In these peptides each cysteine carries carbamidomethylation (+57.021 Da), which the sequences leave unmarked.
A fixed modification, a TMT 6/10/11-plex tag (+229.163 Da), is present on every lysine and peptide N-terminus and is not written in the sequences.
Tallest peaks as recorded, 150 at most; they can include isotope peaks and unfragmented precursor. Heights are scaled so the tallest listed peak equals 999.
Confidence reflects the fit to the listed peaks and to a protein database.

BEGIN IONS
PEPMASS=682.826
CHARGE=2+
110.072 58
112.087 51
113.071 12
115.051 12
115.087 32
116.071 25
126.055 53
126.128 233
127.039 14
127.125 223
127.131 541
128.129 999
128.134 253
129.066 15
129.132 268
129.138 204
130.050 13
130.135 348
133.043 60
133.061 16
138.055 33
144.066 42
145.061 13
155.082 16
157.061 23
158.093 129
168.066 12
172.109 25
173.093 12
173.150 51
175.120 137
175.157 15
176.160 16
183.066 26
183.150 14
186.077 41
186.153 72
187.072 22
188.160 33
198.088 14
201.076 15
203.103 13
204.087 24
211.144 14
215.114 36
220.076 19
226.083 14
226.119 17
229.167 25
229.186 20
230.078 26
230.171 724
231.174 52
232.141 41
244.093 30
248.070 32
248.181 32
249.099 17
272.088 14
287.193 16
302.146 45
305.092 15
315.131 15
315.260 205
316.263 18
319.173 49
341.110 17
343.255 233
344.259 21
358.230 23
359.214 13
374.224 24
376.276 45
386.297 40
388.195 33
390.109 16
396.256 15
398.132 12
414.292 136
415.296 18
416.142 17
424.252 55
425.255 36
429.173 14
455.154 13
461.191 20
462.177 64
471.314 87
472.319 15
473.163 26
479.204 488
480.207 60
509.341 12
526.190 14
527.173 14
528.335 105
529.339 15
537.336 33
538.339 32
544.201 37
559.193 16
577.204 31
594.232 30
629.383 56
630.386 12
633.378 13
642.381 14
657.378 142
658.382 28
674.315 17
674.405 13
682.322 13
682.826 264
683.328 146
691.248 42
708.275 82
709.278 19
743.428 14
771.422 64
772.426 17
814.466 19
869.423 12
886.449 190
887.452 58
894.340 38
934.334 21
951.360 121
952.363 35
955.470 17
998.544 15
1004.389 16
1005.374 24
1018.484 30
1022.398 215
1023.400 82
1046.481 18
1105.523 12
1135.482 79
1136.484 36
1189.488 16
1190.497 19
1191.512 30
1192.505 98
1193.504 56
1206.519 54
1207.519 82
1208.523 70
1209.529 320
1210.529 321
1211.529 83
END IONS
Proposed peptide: LAGGENN(deam)CSGR
Estimated probability: 99%
Modifications: deamidation on N7 | Elemental formula: C50[13C]4H90N17[15N]O21S | Calculated mass: 1363.6353 Da | Matched intensity: 74% | Cleavages seen: 10 of 10 | Source protein: Scavenger receptor cysteine-rich type 1 protein M130 (Cd163, Q2VLH6) | Residues: 52-62 | Protein's organism: Mus musculus | Observed mass: 1363.637 Da | Order not shown by the fragments: none
Ions assigned:
m/z 175.120: y1
m/z 232.141: y2
m/z 319.173: y3
m/z 479.204: y4
m/z 594.232: y5
m/z 708.275: y6
m/z 894.340: y8
m/z 951.360: y9
m/z 1022.398: y10
m/z 343.255: b1
m/z 414.292: b2
m/z 471.314: b3
m/z 528.335: b4
m/z 657.378: b5
m/z 771.422: b6
m/z 886.449: b7
m/z 1046.481: b8
m/z 158.093: y1-NH3
m/z 215.114: y2-NH3
m/z 302.146: y3-NH3
m/z 461.191: y4-H2O
m/z 462.177: y4-NH3
m/z 577.204: y5-NH3
m/z 691.248: y6-NH3
m/z 934.334: y9-NH3
m/z 1004.389: y10-H2O
m/z 1005.374: y10-NH3
m/z 869.423: b7-NH3
m/z 315.260: a1
m/z 386.297: a2
m/z 629.383: a5
m/z 743.428: a6
m/z 1018.484: a8
m/z 674.315: prec-NH3^2
m/z 682.826: prec^2
m/z 115.051: internal GG
m/z 129.066: internal AG
m/z 145.061: internal SG
m/z 187.072: internal GE
m/z 220.076: internal CS-CO
m/z 226.083: internal EN-H2O
m/z 230.078: internal NN(deam)
m/z 244.093: internal EN
m/z 248.070: internal CS
m/z 305.092: internal CSG
m/z 315.131: internal AGGE
m/z 390.109: internal NN(deam)C
m/z 416.142: internal GENN(deam)
m/z 112.087: R-NH3 immonium
m/z 133.043: C(cam) immonium
m/z 230.171: intact tag
m/z 126.128: reporter ion
m/z 127.125: reporter ion
m/z 127.131: reporter ion
m/z 128.129: reporter ion
m/z 128.134: reporter ion
m/z 129.132: reporter ion
m/z 129.138: reporter ion
m/z 130.135: reporter ion
m/z 231.174: intact tag iso1
m/z 316.263: a1 iso1
m/z 344.259: b1 iso1
m/z 415.296: b2 iso1
m/z 472.319: b3 iso1
m/z 480.207: y4 iso1
m/z 529.339: b4 iso1
m/z 630.386: a5 iso1
m/z 658.382: b5 iso1
m/z 683.328: prec^2 iso1
m/z 709.278: y6 iso1
m/z 772.426: b6 iso1
m/z 887.452: b7 iso1
m/z 952.363: y9 iso1
m/z 1023.400: y10 iso1

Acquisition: Sample species: Mus musculus. Experimental condition: strain: C57BL/6J; material: pancreatic islets.